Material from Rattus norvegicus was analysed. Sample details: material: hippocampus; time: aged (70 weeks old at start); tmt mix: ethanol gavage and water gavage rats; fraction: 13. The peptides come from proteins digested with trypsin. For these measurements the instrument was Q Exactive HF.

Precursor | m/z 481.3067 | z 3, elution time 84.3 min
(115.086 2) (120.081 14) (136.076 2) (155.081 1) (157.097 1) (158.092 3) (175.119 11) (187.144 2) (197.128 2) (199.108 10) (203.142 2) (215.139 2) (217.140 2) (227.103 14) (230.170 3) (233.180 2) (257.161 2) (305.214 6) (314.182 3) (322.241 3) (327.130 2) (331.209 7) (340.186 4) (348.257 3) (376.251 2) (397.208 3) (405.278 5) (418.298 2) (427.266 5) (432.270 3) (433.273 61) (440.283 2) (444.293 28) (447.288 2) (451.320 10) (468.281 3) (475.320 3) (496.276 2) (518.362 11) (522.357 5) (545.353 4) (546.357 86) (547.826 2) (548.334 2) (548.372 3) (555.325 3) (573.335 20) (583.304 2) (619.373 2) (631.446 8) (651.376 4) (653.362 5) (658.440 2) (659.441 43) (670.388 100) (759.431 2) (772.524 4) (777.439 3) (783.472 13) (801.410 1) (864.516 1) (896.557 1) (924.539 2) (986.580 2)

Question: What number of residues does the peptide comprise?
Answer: The peptide is 10 residues long.

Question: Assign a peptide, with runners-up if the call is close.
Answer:
  [TMTpro]-QLLLPELGVR, probability 99%

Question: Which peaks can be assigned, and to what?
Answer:
175.119 → y1
331.209 → y3
444.293 → y4
573.335 → y5
670.388 → y6
783.472 → y7
896.557 → y8
433.273 → b1
546.357 → b2
659.441 → b3
772.524 → b4
158.092 → y1-NH3
257.161 → y2-NH3
314.182 → y3-NH3
427.266 → y4-NH3
555.325 → y5-H2O
653.362 → y6-NH3
405.278 → a1
518.362 → a2
631.446 → a3
157.097 → internal GV
199.108 → internal PE-CO
227.103 → internal PE
340.186 → internal LPE
397.208 → internal PELG
496.276 → internal PELGV
305.214 → cleaved tag

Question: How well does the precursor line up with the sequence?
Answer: The calculated m/z comes out at 481.3069, for an error of -0.4 ppm.

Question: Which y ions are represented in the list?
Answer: y1, y3, y4, y5, y6, y7 and y8.